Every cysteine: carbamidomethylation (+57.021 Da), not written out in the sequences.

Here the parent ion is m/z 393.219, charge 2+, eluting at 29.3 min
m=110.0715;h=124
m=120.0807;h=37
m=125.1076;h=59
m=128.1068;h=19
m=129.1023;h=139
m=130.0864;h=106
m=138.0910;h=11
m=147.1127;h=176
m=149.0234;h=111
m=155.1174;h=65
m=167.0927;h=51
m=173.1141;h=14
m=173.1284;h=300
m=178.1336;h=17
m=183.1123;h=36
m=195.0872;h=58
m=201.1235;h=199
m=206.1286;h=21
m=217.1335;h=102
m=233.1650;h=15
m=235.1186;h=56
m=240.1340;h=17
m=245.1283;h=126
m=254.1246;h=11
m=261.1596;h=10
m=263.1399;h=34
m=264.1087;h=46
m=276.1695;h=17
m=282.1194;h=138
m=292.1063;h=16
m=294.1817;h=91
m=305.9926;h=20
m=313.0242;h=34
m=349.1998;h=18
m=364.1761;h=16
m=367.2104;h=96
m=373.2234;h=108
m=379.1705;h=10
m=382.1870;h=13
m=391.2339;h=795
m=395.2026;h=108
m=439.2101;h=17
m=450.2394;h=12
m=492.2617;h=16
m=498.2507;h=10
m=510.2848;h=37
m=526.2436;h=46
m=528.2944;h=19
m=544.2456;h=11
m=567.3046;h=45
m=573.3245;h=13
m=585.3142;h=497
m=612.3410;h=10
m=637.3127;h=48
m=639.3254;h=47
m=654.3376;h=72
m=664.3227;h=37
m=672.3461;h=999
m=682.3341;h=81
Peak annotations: y6 672.3461, y3 391.2339, y5 585.3142, a2 173.1284, b2 201.1235, y1 147.1127, y1-18 129.1023, internal-SGH 282.1194, internal-PF 245.1283, Imm-H 110.0715, y3-18 373.2234, b4 395.2026, y1-17 130.0864, internal-PF-28 217.1335, a4 367.2104, y2 294.1817, y6-18 654.3376, internal-GH 195.0872, internal-HP 235.1186, internal-GH-28 167.0927, b6 639.3254, internal-SGH-18 264.1087, Imm-F 120.0807, y4-18 510.2848, b2-18 183.1123, y4 528.2944, b3-18 240.1340, y2-18 276.1695, internal-GHPF 439.2101, b5 492.2617, internal-HPF 382.1870, internal-SGHP 379.1705
Best hit: LSGHPFK - near certain
Modifications: none; Calculated monoisotopic mass: 784.4232 Da; Explained intensity: 85%; Measured neutral mass: 784.423 Da

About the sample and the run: Taxon: Homo sapiens. The data were collected using HCD fragmentation.